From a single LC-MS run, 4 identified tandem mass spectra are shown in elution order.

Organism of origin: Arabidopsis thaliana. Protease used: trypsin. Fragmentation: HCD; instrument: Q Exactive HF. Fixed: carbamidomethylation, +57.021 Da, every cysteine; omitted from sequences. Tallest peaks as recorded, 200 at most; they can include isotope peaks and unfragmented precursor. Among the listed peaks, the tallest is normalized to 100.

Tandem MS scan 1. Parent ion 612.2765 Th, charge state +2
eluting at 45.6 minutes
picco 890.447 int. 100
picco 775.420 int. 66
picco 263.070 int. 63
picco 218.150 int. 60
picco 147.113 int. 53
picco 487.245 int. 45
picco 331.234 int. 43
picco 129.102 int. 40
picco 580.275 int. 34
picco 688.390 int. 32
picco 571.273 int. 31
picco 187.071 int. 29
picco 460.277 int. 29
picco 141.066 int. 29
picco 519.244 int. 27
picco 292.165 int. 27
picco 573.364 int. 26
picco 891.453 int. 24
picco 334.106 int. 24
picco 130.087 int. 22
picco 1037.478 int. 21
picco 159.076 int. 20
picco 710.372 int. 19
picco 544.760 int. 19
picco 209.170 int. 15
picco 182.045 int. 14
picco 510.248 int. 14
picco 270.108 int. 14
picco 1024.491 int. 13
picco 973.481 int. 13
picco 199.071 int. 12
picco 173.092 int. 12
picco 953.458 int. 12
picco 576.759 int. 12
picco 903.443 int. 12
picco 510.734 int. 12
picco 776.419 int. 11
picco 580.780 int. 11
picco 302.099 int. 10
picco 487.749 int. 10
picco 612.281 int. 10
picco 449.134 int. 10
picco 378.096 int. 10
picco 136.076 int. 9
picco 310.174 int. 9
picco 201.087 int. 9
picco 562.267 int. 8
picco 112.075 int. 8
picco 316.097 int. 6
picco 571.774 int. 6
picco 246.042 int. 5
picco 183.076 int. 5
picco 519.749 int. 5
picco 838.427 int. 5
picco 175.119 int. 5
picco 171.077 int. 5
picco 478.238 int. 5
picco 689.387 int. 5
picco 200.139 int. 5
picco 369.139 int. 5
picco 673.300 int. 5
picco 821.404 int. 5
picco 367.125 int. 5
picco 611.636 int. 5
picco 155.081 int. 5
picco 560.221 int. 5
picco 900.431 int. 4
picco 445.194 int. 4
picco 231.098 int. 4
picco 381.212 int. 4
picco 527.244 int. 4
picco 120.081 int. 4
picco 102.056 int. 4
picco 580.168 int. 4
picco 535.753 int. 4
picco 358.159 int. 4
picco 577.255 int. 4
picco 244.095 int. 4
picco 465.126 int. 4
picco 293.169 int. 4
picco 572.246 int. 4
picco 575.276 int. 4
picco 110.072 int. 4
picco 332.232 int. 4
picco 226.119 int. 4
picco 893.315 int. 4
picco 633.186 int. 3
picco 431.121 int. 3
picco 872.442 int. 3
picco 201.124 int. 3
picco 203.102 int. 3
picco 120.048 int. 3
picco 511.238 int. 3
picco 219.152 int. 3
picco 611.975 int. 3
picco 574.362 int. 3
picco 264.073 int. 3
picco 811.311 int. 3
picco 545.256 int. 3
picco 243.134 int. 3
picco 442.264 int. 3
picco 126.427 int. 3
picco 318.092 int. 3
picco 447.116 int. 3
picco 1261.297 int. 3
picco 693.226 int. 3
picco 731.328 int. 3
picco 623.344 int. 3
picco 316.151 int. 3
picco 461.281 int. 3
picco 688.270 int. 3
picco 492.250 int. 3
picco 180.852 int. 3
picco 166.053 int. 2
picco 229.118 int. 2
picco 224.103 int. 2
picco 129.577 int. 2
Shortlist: {"ADM[Oxidation]DSDLELAK": "99%"}
Calculated monoisotopic mass: 1222.5387 Da | Intensity explained: 69% | Bonds covered: 10 of 10 | Precursor neutral mass: 1222.538 Da
Labelled peaks:
* 890.447 = y8
* 775.420 = y7
* 263.070 = int(DM[Oxidation])
* 218.150 = y2
* 147.113 = y1
* 487.245 = y9-CH4SO²⁺
* 331.234 = y3
* 129.102 = y1-H2O
* 580.275 = precursor-CH4SO²⁺
* 688.390 = y6
* 187.071 = b2
* 460.277 = y4
* 519.244 = y9²⁺
* 573.364 = y5
* 891.453 = y8 13C
* 334.106 = b3
* 130.087 = y1-NH3
* 1037.478 = y9
* 159.076 = a2
* 544.760 = y10-CH4SO²⁺
* 270.108 = b3-CH4SO
* 973.481 = y9-CH4SO
* 576.759 = y10²⁺
* 510.734 = y9-NH3²⁺
* 776.419 = y7 13C
* 580.780 = precursor-CH4SO²⁺ 13C
* 487.749 = y9-CH4SO²⁺ 13C
* 612.281 = precursor²⁺
* 449.134 = b4
* 378.096 = int(DM[Oxidation]D)
* 316.097 = b3-H2O
* 519.749 = y9²⁺ 13C
* 200.139 = y2-H2O
* 445.194 = int(SDLE)
* 102.056 = Imm-E
* 358.159 = int(DLE)
* 577.255 = y10²⁺ 13C
* 465.126 = int(DM[Oxidation]DS)
* 893.315 = b8
* 633.186 = b6-H2O
* 431.121 = b4-H2O
* 872.442 = y8-H2O
* 201.124 = y2-NH3
* 511.238 = y9-NH3²⁺ 13C
* 219.152 = y2 13C
* 574.362 = y5 13C
* 264.073 = int(DM[Oxidation]) 13C
* 243.134 = int(LE)
* 442.264 = y4-H2O
* 318.092 = int(DSD)
* 316.151 = int(SDL)
* 461.281 = y4 13C
* 229.118 = int(DL)
Likely interfering peptide: EAADQSLEAYK/2 at m/z 612.79, with b2 201.087, y2 310.174, y3 381.212, y5 623.344, y6 710.372, y7 838.427, y8 953.458, y9 1024.491

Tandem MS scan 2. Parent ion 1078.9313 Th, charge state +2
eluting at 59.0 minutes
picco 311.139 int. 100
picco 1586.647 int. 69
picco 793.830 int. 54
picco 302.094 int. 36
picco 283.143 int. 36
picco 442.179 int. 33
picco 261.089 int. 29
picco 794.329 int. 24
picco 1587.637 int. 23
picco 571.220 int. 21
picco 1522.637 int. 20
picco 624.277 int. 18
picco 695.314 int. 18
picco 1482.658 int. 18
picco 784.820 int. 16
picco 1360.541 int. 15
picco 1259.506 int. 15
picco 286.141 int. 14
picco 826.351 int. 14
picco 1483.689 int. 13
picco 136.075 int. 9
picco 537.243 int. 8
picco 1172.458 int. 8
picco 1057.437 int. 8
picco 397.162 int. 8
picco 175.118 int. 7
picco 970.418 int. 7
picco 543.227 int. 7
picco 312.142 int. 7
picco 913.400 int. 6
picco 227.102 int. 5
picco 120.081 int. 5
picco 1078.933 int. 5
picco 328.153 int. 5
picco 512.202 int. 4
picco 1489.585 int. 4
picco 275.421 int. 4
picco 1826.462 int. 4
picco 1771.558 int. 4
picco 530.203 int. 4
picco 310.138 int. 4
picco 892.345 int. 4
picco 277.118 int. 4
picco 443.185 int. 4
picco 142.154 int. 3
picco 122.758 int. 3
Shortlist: {"FYMEPETSDSGSMASGSM[Oxidation]AR": "99%"}
Calculated monoisotopic mass: 2155.8497 Da | Intensity explained: 82% | Bonds covered: 15 of 19 | Precursor neutral mass: 2155.848 Da
Labelled peaks:
* 311.139 = b2
* 1586.647 = y16
* 793.830 = y16²⁺
* 283.143 = a2
* 442.179 = b3
* 261.089 = int(ME)
* 794.329 = y16²⁺ 13C
* 1587.637 = y16 13C
* 571.220 = b4
* 1522.637 = y16-CH4SO
* 624.277 = y6
* 695.314 = y7
* 784.820 = y16-H2O²⁺
* 1360.541 = y14
* 1259.506 = y13
* 826.351 = y8
* 136.075 = Imm-Y
* 537.243 = y5
* 1172.458 = y12
* 1057.437 = y11
* 175.118 = y1
* 970.418 = y10
* 543.227 = a4
* 312.142 = b2 13C
* 913.400 = y9
* 227.102 = int(EP)
* 120.081 = Imm-F
* 1078.933 = precursor²⁺
* 1489.585 = y15
* 443.185 = b3 13C

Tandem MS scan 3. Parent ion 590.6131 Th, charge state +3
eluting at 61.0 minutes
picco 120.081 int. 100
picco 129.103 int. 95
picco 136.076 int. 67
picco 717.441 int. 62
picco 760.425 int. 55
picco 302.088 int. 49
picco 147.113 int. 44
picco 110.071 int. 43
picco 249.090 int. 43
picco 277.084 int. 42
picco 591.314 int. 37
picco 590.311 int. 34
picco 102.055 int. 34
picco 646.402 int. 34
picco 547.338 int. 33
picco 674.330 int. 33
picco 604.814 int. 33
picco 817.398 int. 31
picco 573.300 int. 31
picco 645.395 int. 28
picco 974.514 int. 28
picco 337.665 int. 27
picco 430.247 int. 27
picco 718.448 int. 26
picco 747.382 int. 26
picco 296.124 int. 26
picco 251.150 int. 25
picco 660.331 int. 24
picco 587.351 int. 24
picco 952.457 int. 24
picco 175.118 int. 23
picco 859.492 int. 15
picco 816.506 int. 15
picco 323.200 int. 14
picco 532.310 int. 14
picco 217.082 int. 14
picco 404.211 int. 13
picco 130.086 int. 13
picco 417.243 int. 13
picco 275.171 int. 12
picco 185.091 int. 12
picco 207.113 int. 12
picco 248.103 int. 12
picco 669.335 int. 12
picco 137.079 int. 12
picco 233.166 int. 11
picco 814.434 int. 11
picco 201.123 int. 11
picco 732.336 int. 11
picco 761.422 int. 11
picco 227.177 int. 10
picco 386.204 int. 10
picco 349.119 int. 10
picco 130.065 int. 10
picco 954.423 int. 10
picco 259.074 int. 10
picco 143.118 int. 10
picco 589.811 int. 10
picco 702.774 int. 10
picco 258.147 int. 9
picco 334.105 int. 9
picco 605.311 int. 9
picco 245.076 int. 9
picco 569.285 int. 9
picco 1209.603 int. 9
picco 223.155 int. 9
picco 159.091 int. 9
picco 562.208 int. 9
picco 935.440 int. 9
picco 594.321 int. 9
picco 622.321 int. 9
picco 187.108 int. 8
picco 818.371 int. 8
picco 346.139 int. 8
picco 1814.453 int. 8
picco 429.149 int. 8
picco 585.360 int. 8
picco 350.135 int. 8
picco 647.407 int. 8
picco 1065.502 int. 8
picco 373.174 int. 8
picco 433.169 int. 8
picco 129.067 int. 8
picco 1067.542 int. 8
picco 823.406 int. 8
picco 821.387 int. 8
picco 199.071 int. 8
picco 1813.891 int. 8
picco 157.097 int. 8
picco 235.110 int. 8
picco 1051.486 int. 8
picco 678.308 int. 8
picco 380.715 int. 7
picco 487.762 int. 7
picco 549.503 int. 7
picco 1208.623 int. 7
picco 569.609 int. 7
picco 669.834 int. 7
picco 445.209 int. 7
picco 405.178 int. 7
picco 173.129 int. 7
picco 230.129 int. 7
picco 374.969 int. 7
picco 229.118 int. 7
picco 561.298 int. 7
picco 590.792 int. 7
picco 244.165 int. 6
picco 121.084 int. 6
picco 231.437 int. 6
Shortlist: {"M[Oxidation]EGVESFDVDIKEQK": "99%"}
Calculated monoisotopic mass: 1768.8189 Da | Intensity explained: 43% | Bonds covered: 13 of 14 | Precursor neutral mass: 1768.817 Da
Labelled peaks:
* 120.081 = Imm-F
* 129.103 = y1-H2O
* 760.425 = y6
* 147.113 = y1
* 249.090 = a2
* 277.084 = b2
* 102.055 = Imm-E
* 604.814 = y10²⁺
* 645.395 = y5
* 974.514 = y8
* 430.247 = y7²⁺
* 747.382 = y13²⁺
* 660.331 = y11-H2O²⁺
* 859.492 = y7
* 323.200 = y5²⁺
* 532.310 = y4
* 404.211 = y3
* 130.086 = y1-NH3
* 275.171 = y2
* 669.335 = y11²⁺
* 761.422 = y6 13C
* 386.204 = y3-H2O
* 259.074 = b2-H2O
* 258.147 = y2-NH3
* 334.105 = b3
* 605.311 = y10²⁺ 13C
* 569.285 = precursor-CH4SO³⁺
* 562.208 = b5
* 350.135 = int(SFD)
* 373.174 = int(GVES)
* 433.169 = b4
* 380.715 = y6²⁺
* 487.762 = y8²⁺
* 1208.623 = y10
* 669.834 = y11²⁺ 13C
* 405.178 = a4
* 561.298 = y9²⁺
* 121.084 = Imm-F 13C

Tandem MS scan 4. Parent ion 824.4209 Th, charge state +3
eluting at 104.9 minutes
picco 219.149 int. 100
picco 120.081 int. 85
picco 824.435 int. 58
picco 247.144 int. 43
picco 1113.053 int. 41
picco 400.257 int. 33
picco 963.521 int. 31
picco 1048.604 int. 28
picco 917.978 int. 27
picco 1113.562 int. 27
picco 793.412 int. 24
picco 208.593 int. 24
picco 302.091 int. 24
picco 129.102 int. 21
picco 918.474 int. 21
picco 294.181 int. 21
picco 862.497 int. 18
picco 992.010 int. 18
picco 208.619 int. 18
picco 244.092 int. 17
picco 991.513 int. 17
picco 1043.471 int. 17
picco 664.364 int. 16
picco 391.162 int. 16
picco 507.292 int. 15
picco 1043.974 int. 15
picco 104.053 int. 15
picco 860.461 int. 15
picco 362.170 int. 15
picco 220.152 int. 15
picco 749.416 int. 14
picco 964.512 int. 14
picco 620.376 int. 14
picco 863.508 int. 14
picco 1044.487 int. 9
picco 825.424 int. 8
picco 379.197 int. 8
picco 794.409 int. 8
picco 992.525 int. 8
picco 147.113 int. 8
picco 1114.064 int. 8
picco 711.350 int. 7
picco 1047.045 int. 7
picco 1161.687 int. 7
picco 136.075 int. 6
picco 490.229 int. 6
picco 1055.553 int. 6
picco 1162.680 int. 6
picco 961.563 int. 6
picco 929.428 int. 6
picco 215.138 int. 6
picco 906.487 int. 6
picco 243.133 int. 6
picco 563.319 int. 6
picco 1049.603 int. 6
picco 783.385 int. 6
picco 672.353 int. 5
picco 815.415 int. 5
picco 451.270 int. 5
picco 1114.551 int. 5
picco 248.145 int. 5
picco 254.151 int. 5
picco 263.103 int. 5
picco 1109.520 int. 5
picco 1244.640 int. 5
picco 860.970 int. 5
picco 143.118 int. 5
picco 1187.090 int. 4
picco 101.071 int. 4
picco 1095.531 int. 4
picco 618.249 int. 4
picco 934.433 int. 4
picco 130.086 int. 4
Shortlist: {"VFDQFDSNGDGKISVLELGGVFK": "99%"}
Calculated monoisotopic mass: 2470.2380 Da | Intensity explained: 61% | Bonds covered: 14 of 22 | Precursor neutral mass: 2470.241 Da
Labelled peaks:
* 219.149 = a2
* 120.081 = Imm-F
* 247.144 = b2
* 1113.053 = y21²⁺
* 1048.604 = y10
* 917.978 = y18²⁺
* 1113.562 = y21²⁺ 13C
* 129.102 = y1-H2O
* 918.474 = y18²⁺ 13C
* 294.181 = y2
* 862.497 = y8
* 992.010 = y19²⁺ 13C
* 244.092 = int(DQ)
* 991.513 = y19²⁺
* 391.162 = int(FDQ)
* 507.292 = y5
* 860.461 = y17²⁺
* 362.170 = b3
* 220.152 = a2 13C
* 749.416 = y7
* 620.376 = y6
* 863.508 = y8 13C
* 147.113 = y1
* 1114.064 = y21²⁺ 13C2
* 1161.687 = y11
* 490.229 = b4
* 1055.553 = y20²⁺
* 961.563 = y9
* 215.138 = int(LE-CO)
* 243.133 = int(LE)
* 1049.603 = y10 13C
* 248.145 = b2 13C
* 254.151 = y5²⁺
* 263.103 = int(FD)
* 860.970 = y17²⁺ 13C
* 101.071 = Imm-Q
* 130.086 = y1-NH3